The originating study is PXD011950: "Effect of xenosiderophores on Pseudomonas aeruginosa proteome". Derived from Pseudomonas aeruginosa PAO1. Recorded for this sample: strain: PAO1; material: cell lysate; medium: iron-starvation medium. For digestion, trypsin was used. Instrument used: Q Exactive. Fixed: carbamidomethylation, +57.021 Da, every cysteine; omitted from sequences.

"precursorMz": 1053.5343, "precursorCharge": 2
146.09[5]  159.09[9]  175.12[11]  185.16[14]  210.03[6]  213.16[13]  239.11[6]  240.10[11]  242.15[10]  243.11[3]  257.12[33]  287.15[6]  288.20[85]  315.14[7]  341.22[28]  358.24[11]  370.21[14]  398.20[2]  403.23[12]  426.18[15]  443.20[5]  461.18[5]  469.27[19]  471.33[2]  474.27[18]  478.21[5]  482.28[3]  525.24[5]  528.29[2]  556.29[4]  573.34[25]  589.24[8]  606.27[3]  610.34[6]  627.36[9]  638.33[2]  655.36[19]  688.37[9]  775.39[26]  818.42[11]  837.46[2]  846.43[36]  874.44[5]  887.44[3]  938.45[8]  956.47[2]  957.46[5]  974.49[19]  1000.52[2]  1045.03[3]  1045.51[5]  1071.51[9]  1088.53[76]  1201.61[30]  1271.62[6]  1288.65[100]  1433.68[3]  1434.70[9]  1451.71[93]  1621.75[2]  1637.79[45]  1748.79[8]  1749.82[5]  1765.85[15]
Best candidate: VLQQWYSINQASDVADLR 99%
Mods: none; Mass error: -0.1 ppm; Intensity explained: 87%; Bonds covered: 16 of 17; From protein: Acyl-homoserine lactone acylase PvdQ (pvdQ, Q9I194); Taxon: Pseudomonas aeruginosa; Neutral mass: 2105.054 Da
Identified fragments:
159.09	imm. W
175.12	y_1
185.16	a_2
213.16	b_2
242.15	int(LQ)
243.11	int(NQ)
257.12	int(QQ)
287.15	int(QW-28)
288.20	y_2
315.14	int(QW)
341.22	b_3
370.21	int(LQQ)
403.23	y_3
443.20	int(QQW)
469.27	b_4
474.27	y_4
478.21	int(QWY)
556.29	int(LQQW)
573.34	y_5
606.27	int(QQWY)
627.36	a_5
638.33	b_5-17
655.36	b_5
688.37	y_6
775.39	y_7
818.42	b_6
846.43	y_8
887.44	b_7-18
938.45	y_16-18(2+)
956.47	y_9-18
957.46	y_9-17
974.49	y_9
1000.52	b_8-18
1045.03	precursor-17(2+)
1071.51	y_10-17
1088.53	y_10
1201.61	y_11
1271.62	y_12-17
1288.65	y_12
1451.71	y_13
1637.79	y_14
1765.85	y_15